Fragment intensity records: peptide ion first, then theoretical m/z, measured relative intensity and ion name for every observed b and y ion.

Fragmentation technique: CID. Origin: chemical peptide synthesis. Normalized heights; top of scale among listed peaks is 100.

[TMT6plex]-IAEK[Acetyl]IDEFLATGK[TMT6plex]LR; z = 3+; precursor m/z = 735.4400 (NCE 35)
343.254	12	b1+
351.745	4	y4++
357.223	5	b4++
402.269	3	y5++
413.765	2	b5++
414.291	9	b2+
437.787	4	y6++
471.279	2	b6++
494.329	5	y7++
535.800	4	b7++
543.334	13	b3+
567.863	32	y8++
609.334	3	b8++
632.385	100	y9++
645.461	2	y3+
689.898	9	y10++
701.395	2	b10++
702.482	12	y4+
713.440	27	b4+
746.440	5	y11++
803.530	14	y5+
826.524	23	b5+
831.493	18	y12++
874.567	23	y6+
896.014	12	y13++
931.533	51	y14++
941.551	50	b6+
959.059	7	b13++
987.651	18	y7+
1015.601	20	b14++
1070.593	22	b7+
1134.720	5	y8+
1217.661	7	b8+
1263.762	4	y9+
1330.746	3	b9+
1378.789	4	y10+
1401.783	2	b10+
1491.873	1	y11+

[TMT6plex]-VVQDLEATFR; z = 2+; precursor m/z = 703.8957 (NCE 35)
329.239	28	b1+
426.217	24	y7++
428.307	16	b2+
494.272	44	y4+
539.780	20	y9++
556.366	12	b3+
671.393	100	b4+
736.399	84	y6+
784.477	12	b5+
851.426	12	y7+
913.519	40	b6+
979.484	16	y8+
984.556	16	b7+
1078.553	40	y9+
1085.604	8	b8+
1232.672	8	b9+

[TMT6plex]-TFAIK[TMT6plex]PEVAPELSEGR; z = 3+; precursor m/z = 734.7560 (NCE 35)
232.140	10	y2+
331.218	8	b1+
448.215	2	y4+
478.286	9	b2+
479.254	2	y9++
510.336	100	b5++
543.775	2	y10++
549.323	20	b3+
558.863	2	b6++
561.299	29	y5+
623.384	48	b7++
662.407	18	b4+
672.918	30	b8++
690.342	2	y6+
708.437	71	b9++
756.963	3	b10++
770.930	25	y12++
787.394	31	y7+
821.484	56	b11++
827.472	13	y13++
858.432	20	y8+
862.991	16	y14++
878.026	17	b12++
921.542	11	b13++
936.525	32	y15++
957.500	23	y9+
986.064	41	b14++
1014.575	17	b15++
1019.665	9	b5+
1086.543	3	y10+
1183.595	60	y11+
1245.761	1	b7+
1344.829	2	b8+
1415.866	4	b9+

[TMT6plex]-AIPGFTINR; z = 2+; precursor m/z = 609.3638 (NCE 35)
175.119	1	y1+
301.207	34	b1+
402.246	1	y3+
402.722	1	y7++
414.291	43	b2+
503.294	2	y4+
568.366	4	b4+
650.362	1	y5+
707.383	3	y6+
715.434	7	b5+
804.436	100	y7+
816.482	12	b6+
917.520	16	y8+
929.566	6	b7+
1043.609	8	b8+

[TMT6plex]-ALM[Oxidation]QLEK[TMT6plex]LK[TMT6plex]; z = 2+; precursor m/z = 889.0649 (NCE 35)
301.207	43	b1+
376.276	14	y1+
488.334	100	y4++
489.360	29	y2+
846.618	29	y3+

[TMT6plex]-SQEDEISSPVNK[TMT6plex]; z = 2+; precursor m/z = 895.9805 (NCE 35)
317.202	3	b1+
376.276	14	y1+
445.261	9	b2+
490.319	23	y2+
574.303	13	b3+
589.387	3	y3+
686.440	68	y4+
689.330	100	b4+
773.472	31	y5+
818.373	61	b5+
860.504	66	y6+
931.457	45	b6+
973.588	25	y7+
1018.489	23	b7+
1102.631	77	y8+
1105.521	29	b8+
1202.574	3	b9+
1217.657	23	y9+
1301.642	18	b10+
1346.700	9	y10+
1415.685	16	b11+
1474.759	4	y11+

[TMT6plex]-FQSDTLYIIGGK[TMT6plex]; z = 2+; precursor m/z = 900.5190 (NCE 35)
376.276	11	y1+
377.239	17	b1+
433.297	14	y2+
490.319	67	y3+
505.297	18	b2+
592.329	8	b3+
603.403	58	y4+
604.858	12	y9++
707.356	100	b4+
716.487	38	y5+
808.404	25	b5+
879.550	43	y6+
921.488	39	b6+
992.634	17	y7+
1084.551	59	b7+
1093.682	74	y8+
1197.635	52	b8+
1208.709	11	y9+
1295.741	18	y10+
1310.719	34	b9+
1367.741	7	b10+
1423.799	13	y11+
1424.762	12	b11+

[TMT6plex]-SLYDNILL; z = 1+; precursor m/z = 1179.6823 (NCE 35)
430.286	6	b2+
593.350	10	b3+
708.377	77	b4+
750.403	2	y6+
822.419	51	b5+
935.504	100	b6+
1048.588	95	b7+